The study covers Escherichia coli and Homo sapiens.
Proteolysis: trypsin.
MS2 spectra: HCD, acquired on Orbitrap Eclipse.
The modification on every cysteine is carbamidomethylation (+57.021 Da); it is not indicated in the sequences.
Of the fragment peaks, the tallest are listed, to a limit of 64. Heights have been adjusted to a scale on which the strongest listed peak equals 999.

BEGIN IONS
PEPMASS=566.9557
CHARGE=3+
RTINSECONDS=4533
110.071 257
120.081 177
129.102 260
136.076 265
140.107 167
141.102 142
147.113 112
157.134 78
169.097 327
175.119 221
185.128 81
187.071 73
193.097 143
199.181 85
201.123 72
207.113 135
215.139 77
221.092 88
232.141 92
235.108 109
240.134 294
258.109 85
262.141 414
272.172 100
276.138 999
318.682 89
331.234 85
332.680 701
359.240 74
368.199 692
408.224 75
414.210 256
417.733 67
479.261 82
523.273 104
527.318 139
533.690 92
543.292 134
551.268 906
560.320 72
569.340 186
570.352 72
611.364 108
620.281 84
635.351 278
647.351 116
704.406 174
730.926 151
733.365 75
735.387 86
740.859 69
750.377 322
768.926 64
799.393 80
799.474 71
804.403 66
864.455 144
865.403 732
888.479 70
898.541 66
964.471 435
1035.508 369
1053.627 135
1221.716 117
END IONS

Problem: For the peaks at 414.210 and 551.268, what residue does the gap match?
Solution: gap=137.058; residue=histidine (H); residue mass=137.059

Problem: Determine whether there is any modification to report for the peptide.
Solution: Yes. Modification entry: deamidation on N9.

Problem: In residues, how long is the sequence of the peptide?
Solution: Residue count: 15.

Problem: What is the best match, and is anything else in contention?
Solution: RGEAHLAVN[Deamidated]DFELAR
Conf.: almost certain
Also possible: none

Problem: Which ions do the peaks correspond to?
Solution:
y1	175.119
y3	359.240
y5	635.351
y6	750.377
y7	865.403
y8	964.471
y9	1035.508
b4	414.210
b5	551.268
b5^2+	276.138
b6^2+	332.680
b7	735.387
b7^2+	368.199
b8^2+	417.733
a5	523.273
internal LA-CO	157.134
internal LA	185.128
internal GE	187.071
internal GEA	258.109
Imm-H	110.071
Imm-F	120.081

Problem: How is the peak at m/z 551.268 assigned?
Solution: The annotation at m/z 551.268 is b5, which stands for the first 5 residues (RGEAH), charge 1+.

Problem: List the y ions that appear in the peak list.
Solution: y1, y3, y5, y6, y7, y8 and y9.

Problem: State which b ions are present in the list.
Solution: b4, b5, b6, b7 and b8.